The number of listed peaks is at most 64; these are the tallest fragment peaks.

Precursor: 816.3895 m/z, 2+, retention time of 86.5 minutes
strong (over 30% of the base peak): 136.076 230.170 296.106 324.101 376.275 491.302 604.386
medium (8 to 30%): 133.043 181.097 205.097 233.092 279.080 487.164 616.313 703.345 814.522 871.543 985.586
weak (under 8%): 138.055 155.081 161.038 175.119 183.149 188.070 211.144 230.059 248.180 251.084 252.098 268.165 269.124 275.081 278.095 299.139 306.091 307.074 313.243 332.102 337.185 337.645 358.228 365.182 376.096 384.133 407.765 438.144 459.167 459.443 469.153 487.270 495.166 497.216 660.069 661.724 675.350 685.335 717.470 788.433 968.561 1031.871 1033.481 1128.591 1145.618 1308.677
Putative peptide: C[+57.0215]YYC[+57.0215]NGPILDK[+229.1629]
Estimated confidence: 99%
Not ruled out: none close
Calculated mass: 1630.7686 Da | Precursor mass error: -2.6 ppm | Backbone bonds with an ion: 9 of 10 | Protein match: Paxillin (Pxn, Q8VI36) | Location: 417-427 | Protein's organism: Mus musculus | Neutral mass: 1630.764 Da
Assigned peaks: 296.11 a2 | 376.28 y1 | 324.10 b2 | 230.17 cleaved tag | 604.39 y3 | 136.08 Imm-Y | 491.30 y2 | 814.52 y5 | 871.54 y6 | 487.16 b3 | 133.04 a1 | 985.59 y7 | 183.15 PI-CO internal | 332.10 C[+57.0215]NG internal | 275.08 C[+57.0215]N internal | 1145.62 y8 | 717.47 y4 | 968.56 y7-NH3 | 459.17 a3 | 155.08 GP internal | 1128.59 y8-NH3 | 211.14 PI internal | 1308.68 y9 | 407.77 y5++ | 469.15 b3-H2O | 268.17 GPI internal | 269.12 NGP internal | 495.17 YC[+57.0215]NG internal | 306.09 b2-H2O | 438.14 YC[+57.0215]N internal

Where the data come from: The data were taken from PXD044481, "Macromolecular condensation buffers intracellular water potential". The sample under study is from Mus musculus. The sample: material: primary lung fibroblasts; tmt channels: control, hypoosmotic, hyperosmotic, low temperature, high temperature (duplicates) mixed in one run. Enzymatic digestion was performed using trypsin. The instrument in this experiment was Q Exactive; ions were fragmented by HCD.